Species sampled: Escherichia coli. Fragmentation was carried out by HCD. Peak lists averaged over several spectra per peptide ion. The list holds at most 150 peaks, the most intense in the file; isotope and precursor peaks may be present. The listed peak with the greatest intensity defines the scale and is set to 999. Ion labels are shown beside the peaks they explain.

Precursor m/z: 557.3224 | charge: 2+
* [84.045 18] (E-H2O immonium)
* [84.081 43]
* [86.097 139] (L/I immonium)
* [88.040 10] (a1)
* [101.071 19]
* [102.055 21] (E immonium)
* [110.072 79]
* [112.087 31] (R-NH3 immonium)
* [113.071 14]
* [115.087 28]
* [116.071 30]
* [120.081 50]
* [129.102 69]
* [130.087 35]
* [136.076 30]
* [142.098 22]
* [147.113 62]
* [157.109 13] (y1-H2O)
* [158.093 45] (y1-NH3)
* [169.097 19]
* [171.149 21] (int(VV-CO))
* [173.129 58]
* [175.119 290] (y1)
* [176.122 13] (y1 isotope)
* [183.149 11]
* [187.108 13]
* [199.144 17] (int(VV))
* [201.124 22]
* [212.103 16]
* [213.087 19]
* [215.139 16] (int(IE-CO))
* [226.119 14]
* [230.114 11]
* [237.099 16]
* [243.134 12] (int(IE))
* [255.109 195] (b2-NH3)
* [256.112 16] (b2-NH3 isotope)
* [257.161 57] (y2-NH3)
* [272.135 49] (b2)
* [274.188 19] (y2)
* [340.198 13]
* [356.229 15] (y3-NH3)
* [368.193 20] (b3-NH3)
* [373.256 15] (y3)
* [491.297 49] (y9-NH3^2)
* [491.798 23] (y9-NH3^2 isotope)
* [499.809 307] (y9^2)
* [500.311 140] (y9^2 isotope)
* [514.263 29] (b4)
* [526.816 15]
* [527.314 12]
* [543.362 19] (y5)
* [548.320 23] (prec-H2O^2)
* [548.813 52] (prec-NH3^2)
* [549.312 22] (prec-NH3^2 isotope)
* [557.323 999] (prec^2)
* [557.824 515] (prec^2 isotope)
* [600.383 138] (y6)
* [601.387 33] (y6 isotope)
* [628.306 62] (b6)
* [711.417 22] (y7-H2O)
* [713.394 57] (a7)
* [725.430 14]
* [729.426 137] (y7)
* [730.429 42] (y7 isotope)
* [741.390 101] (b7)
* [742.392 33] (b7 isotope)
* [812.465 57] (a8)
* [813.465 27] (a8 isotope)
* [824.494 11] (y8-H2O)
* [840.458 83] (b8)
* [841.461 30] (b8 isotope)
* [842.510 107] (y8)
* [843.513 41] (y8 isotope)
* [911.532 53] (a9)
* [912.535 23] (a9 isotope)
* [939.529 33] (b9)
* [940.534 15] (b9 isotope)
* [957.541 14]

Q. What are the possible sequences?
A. DRIEGGIVVR (confidence 0.99)

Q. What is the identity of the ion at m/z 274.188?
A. m/z 274.188 is identified as y2, representing the last 2 residues (VR), charge 1+.